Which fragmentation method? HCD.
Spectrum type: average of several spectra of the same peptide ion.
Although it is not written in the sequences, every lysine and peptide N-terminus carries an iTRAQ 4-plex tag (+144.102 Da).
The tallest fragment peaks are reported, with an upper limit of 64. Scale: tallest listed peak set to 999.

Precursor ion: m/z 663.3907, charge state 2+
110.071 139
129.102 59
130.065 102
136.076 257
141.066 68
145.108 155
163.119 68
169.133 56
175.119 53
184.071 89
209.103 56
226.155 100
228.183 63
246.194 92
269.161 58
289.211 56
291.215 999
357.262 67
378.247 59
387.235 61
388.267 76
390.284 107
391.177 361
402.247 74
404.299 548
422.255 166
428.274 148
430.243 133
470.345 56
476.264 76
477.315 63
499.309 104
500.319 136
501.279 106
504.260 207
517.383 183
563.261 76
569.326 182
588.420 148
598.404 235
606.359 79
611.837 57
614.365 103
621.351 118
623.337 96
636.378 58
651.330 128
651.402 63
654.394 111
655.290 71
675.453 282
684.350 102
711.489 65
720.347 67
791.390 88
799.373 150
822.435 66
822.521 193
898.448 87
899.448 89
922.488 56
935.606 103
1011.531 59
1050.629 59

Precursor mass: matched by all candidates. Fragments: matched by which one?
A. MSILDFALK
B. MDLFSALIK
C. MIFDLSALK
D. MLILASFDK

Answer: B, MDLFSALIK. Totals of matched b and y ions: 5 for A, 12 for B, 6 for C and 2 for D.

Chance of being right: 0.99
Ion assignments:
mz,ion
291.215,y1 +K
404.299,y2 +I
517.383,y3 +L
588.420,y4 +A
675.453,y5 +S
822.521,y6 +F
935.606,y7 +L
1050.629,y8 +D
391.177,b2 +MD
504.260,b3 +L
651.330,b4 +F
922.488,b7 +SAL
720.347,b5-H2O
791.390,b6-H2O
476.264,a3
623.337,a4
145.108,cleaved tag